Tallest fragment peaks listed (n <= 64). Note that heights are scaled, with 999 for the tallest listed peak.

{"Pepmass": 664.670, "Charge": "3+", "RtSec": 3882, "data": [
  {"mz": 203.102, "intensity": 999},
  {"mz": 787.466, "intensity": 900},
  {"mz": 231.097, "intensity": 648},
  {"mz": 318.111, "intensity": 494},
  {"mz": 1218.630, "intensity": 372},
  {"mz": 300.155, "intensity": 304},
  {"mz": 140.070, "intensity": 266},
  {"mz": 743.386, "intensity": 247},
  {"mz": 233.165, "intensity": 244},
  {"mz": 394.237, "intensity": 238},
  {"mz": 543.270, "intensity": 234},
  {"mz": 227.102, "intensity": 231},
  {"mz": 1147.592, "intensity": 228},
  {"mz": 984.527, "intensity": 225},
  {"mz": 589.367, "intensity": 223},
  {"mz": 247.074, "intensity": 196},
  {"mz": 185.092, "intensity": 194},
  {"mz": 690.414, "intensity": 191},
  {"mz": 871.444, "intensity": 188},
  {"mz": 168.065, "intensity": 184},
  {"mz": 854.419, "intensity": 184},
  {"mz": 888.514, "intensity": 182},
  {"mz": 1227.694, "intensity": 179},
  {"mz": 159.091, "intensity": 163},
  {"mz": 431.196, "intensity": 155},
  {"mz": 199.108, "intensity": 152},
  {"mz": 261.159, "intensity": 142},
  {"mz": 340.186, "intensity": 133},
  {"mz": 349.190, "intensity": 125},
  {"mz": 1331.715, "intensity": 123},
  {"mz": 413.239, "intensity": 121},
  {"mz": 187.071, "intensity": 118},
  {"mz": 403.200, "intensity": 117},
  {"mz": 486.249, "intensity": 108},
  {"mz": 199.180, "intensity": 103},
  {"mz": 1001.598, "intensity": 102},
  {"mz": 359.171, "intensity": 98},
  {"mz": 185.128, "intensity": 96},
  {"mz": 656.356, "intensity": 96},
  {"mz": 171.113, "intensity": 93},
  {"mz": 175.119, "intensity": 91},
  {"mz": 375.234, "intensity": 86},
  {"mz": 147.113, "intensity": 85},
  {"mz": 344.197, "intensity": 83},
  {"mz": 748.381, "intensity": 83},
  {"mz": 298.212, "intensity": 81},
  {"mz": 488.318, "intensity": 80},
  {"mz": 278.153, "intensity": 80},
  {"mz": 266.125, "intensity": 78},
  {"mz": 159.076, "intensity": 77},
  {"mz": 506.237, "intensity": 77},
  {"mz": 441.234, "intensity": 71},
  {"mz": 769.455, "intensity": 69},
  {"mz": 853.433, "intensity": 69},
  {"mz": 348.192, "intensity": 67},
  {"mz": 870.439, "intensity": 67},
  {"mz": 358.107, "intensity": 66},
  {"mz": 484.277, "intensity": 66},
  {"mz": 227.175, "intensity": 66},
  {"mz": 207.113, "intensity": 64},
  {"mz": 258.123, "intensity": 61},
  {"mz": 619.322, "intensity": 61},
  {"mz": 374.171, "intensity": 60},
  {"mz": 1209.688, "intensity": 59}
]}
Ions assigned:
y1 +K: 147.11
y2 +M: 278.15
y3 +A: 349.19
y4 +H: 486.25
y5 +G: 543.27
y6 +L: 656.36
y7 +S: 743.39
y8 +Q: 871.44
y9 +L: 984.53
y10 +Y: 1147.59
y11 +A: 1218.63
y12 +I: 1331.72
b2 +TE: 231.10
y8-H2O: 853.43
y8-NH3: 854.42
a2: 203.10
internal GHA: 266.13
internal ALI: 298.21
internal DAL: 300.16
internal MDA: 318.11
internal IAY: 348.19
internal DALI: 413.24
internal MDAL: 431.20
Suggested sequence: TEMDALIAYLQSLGHAMK
Conf.: 99%
Close rivals: none
Modified residues: none
Formula: C87H142N22O27S2
Calculated monoisotopic mass: 1990.9856 Da
Explained intensity: 48%
Protein match: Mono-heme cytochrome c (fixO, B6ELT1)
Observed mass: 1990.988 Da
Apparently also in the isolation window: LFTAWFPELTPTTLVTR [z=3] - y1 175.12, b2 261.16, y3 375.23, y4 488.32, y5 589.37, b5 619.32, y6 690.41, y7 787.47, y8 888.51, y9 1001.60, y11 1227.69

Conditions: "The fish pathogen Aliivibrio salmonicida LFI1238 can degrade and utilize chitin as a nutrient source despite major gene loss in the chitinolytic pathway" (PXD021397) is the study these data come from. Species of origin: Aliivibrio salmonicida LFI1238. Conditions of this sample: strain: LFI1238; medium: minimal medium with 1% beta-chitin as sole carbon source; time: mid-exponential phase. Protein digestion was performed with trypsin. Spectra were recorded on Q Exactive using HCD fragmentation.